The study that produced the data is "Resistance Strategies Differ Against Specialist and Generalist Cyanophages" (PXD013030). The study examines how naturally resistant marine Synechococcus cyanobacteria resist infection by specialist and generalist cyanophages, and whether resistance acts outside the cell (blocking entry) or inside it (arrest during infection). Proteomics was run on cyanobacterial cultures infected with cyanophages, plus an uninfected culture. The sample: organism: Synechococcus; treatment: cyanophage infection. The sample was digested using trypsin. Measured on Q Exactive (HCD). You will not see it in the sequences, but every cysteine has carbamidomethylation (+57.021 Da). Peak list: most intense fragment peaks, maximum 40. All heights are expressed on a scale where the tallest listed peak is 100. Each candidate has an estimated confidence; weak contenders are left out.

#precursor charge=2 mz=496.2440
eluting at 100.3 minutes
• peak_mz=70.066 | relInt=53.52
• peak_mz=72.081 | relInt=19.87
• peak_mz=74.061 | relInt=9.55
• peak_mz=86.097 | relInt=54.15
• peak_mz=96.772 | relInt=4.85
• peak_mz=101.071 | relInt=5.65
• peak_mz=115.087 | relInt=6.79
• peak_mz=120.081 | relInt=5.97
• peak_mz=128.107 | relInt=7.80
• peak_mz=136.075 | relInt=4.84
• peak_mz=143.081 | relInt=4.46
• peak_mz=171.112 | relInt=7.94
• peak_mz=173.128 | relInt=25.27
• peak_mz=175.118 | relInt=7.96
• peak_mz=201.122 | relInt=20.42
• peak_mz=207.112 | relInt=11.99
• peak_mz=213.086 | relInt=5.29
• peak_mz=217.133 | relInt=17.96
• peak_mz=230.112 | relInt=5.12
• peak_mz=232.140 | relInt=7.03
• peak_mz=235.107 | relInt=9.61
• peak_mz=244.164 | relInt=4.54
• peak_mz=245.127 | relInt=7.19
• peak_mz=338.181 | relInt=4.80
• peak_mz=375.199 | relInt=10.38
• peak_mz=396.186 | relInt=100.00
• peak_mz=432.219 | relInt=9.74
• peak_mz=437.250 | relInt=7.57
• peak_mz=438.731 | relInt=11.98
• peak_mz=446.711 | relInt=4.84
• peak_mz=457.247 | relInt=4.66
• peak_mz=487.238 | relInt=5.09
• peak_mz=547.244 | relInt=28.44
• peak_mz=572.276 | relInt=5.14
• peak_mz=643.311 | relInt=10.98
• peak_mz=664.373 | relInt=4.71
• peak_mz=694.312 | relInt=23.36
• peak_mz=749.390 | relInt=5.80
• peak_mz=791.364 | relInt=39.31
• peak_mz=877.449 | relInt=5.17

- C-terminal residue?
  R = arginine.

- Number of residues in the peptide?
  Length: 9 residues.

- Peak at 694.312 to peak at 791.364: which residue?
  The spacing of 97.052 matches proline (P), whose residue mass is 97.053.

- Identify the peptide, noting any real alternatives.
  1. VTPFDAEGR	very strong, 99%

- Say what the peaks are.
  175.118: y1 | 232.140: y2 | 432.219: y4 | 547.244: y5 | 694.312: y6 | 791.364: y7 | 396.186: y7^2 | 446.711: y8^2 | 201.122: b2 | 173.128: a2 | 487.238: precursor-H2O^2 | 217.133: internal PF-CO | 245.127: internal PF | 70.066: Imm-P | 72.081: Imm-V | 74.061: Imm-T | 120.081: Imm-F

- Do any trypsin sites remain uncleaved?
  No missed cleavages.

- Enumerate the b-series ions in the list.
  b2.